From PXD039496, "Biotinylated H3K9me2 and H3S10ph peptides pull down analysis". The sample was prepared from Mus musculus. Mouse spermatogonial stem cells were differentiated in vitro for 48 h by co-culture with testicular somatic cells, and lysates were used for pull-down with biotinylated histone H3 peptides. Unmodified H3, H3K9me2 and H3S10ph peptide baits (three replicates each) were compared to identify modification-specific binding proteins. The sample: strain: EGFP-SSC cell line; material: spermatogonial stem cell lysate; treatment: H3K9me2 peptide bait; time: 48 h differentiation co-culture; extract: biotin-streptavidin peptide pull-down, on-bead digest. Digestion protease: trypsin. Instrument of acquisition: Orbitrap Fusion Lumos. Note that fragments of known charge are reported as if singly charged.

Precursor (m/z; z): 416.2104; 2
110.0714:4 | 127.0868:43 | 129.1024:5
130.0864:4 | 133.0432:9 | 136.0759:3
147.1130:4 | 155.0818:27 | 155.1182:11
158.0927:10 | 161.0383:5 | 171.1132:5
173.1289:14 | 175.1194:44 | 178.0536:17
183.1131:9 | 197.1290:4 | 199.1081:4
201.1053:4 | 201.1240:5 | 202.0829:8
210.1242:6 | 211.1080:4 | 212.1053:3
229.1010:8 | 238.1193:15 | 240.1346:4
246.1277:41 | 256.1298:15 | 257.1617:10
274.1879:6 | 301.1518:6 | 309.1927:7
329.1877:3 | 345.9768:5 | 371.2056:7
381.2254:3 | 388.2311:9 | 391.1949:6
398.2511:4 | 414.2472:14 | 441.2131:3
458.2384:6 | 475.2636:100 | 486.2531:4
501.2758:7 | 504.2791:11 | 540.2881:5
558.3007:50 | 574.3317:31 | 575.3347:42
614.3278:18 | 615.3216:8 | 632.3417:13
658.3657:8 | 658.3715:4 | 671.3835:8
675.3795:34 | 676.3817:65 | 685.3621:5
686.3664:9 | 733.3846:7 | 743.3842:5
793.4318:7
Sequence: C[Carbamidomethyl]LGSPAAR [confident]
Calculated monoisotopic mass: 830.4069 Da
Precursor error: -0.8 ppm
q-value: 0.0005
From protein: Tumor suppressor ARF (Cdkn2a, Q64364)
Location: 122-129
Organism: Mus musculus
Neutral mass: 830.406 Da
Identified fragments: a1 at 133.04; y1-17 at 158.09; y1 at 175.12; SPA-18 internal at 238.12; PAA internal at 240.13; a2 at 246.13; SPA internal at 256.13; y4 at 414.25; y5 at 501.28; y6-18 at 540.29; y6 at 558.30; y7 at 671.38